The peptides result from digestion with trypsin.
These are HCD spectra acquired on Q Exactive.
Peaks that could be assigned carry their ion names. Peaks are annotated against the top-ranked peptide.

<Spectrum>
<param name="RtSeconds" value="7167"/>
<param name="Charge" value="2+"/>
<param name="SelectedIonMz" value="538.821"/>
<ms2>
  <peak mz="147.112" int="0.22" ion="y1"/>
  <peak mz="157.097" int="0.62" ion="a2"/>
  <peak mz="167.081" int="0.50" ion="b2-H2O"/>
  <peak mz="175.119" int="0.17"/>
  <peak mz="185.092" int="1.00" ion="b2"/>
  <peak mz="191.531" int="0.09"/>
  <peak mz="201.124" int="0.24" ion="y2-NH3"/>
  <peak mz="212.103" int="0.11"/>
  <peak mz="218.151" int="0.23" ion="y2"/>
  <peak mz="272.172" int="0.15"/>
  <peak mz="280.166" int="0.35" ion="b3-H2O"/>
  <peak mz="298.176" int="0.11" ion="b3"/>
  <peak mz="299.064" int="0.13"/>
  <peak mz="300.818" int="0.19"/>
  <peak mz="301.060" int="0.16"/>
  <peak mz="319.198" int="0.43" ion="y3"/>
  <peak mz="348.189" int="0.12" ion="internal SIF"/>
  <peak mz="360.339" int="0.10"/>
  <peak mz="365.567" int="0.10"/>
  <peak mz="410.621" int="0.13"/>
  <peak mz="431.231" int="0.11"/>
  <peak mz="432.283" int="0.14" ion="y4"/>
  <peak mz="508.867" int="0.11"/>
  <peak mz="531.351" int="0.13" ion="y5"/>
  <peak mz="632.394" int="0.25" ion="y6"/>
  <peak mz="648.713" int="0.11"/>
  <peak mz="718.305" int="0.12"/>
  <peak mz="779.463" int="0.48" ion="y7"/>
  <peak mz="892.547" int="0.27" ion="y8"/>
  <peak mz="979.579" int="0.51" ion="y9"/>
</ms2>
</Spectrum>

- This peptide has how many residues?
  It contains 10 residues.

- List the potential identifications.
  PSIFTVLTAK
Reliability: very high
Not ruled out: none